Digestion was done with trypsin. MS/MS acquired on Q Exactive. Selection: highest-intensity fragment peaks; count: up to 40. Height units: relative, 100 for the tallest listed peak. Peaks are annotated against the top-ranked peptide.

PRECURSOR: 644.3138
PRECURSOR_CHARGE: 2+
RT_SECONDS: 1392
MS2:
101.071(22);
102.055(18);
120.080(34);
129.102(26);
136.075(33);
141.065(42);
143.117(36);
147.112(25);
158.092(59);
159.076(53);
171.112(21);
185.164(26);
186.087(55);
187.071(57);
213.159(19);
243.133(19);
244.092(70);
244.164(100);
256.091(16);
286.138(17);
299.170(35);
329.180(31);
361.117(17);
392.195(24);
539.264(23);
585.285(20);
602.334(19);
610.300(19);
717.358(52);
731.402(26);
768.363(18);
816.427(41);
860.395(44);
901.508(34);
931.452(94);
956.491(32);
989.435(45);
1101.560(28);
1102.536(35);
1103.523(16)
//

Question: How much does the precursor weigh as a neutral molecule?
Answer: 1286.613 Da, which is the difference m/z − 1.00728 multiplied by 2.

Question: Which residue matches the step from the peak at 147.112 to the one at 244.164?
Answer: A residue mass of 97.053, that of proline (P), matches the observed gap of 97.052.

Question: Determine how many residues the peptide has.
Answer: It contains 12 residues.

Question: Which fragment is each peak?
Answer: 147.112 y1 | 244.164 y2 | 602.334 y5 | 717.358 y6 | 816.427 y7 | 931.452 y8 | 1101.560 y10 | 187.071 b2 | 244.092 b3 | 129.102 y1-H2O | 159.076 a2 | 286.138 int GLD | 361.117 int DMN | 102.055 immonium E

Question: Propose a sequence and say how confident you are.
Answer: GEGLDVDMNLPK, probability 0.99

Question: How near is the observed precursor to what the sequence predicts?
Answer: -3.6 ppm, based on a calculated m/z of 644.3161.

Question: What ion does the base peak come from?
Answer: The peak at m/z 244.164 is assigned to y2, which represents the last 2 residues (PK), charge 1+.

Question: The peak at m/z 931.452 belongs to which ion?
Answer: The signal at m/z 931.452 is annotated y8: the last 8 residues (DVDMNLPK), charge 1+.